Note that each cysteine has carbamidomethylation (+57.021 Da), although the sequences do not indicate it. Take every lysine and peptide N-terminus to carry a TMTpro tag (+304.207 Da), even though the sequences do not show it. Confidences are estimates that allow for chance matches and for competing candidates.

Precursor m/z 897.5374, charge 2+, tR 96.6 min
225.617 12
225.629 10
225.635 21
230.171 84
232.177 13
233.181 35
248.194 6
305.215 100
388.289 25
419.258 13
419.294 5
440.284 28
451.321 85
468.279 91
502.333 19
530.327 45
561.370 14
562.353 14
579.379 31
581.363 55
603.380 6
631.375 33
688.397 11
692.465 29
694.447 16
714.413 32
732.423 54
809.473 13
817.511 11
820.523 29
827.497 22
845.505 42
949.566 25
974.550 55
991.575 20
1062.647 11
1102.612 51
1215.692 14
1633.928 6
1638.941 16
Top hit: PQTTLEQLQK [90%]
Modified residues: only the fixed ones
Chemical formula: C67[13C]14H138N16[15N]4O24
Mass error: +3.3 ppm
Share of listed intensity explained: 61%
Observed mass: 1793.060 Da
Fragment annotation: 305.215 (intact tag) | 451.321 (y1) | 502.333 (a2) | 530.327 (b2) | 561.370 (y2-H2O) | 562.353 (y2-NH3) | 579.379 (y2) | 603.380 (a3) | 631.375 (b3) | 688.397 (y9-NH3 2+) | 692.465 (y3) | 714.413 (b4-H2O) | 732.423 (b4) | 817.511 (a5) | 820.523 (y4) | 827.497 (b5-H2O) | 845.505 (b5) | 949.566 (y5) | 974.550 (b6) | 1062.647 (y6) | 1102.612 (b7) | 1215.692 (b8)

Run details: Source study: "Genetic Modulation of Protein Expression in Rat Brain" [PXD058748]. The sample derives from Rattus norvegicus. Conditions of this sample: material: whole brain. Digestion: trypsin. Spectra were acquired by HCD fragmentation; the instrument was Orbitrap Fusion.